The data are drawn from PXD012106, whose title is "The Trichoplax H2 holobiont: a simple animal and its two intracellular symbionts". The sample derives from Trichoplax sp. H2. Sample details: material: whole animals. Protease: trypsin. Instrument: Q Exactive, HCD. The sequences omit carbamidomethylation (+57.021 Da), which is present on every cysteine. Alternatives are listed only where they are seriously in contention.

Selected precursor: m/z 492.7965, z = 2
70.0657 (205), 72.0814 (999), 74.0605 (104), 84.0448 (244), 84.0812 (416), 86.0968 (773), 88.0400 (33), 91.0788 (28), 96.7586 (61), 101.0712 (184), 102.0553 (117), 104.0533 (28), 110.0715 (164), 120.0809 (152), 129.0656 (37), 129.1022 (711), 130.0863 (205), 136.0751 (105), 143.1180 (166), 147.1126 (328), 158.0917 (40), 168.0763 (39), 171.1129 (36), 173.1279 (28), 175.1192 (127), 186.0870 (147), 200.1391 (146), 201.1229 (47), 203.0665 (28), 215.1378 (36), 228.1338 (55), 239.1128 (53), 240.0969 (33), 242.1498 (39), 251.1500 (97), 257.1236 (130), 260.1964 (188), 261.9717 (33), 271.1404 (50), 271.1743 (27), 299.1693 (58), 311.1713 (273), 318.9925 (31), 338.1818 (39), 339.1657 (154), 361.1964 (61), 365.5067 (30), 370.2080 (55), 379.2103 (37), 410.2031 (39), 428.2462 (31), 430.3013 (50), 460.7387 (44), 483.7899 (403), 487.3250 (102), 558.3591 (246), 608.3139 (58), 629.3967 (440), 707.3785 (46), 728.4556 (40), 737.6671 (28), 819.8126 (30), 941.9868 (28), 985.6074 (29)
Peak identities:
| m/z | ion |
|---|---|
| 72.0814 | imm. V |
| 84.0448 | imm. Q-NH3 |
| 84.0812 | imm. K-NH3 |
| 86.0968 | imm. L/I |
| 101.0712 | a1 |
| 129.0656 | int GA |
| 129.1022 | y1-H2O |
| 130.0863 | y1-NH3 |
| 143.1180 | int AV-CO |
| 147.1126 | y1 |
| 158.0917 | a2 |
| 168.0763 | b2-H2O |
| 171.1129 | int AV |
| 186.0870 | b2 |
| 228.1338 | int GAV |
| 239.1128 | b3-H2O |
| 240.0969 | b3-NH3 |
| 242.1498 | int AVA |
| 257.1236 | b3 |
| 260.1964 | y2 |
| 271.1404 | int AAGA |
| 299.1693 | int GAVA |
| 338.1818 | b4-H2O |
| 339.1657 | b4-NH3 |
| 410.2031 | b5-NH3 |
| 430.3013 | y4 |
| 483.7899 | precursor-H2O²⁺ |
| 487.3250 | y5 |
| 558.3591 | y6 |
| 608.3139 | b8-H2O |
| 629.3967 | y7 |
| 707.3785 | b9-H2O |
Peptide: QGAVAAGAVLK (prob. 99%)
Formula: C43H77N13O13 | Intensity explained: 74% | From protein: FAM124 domain-containing protein (TRIADDRAFT_53522, B3RPG1) | Protein positions: 279-289 | Precursor neutral mass: 983.578 Da | Stretches of unproven order: Q1-G2, A8-V9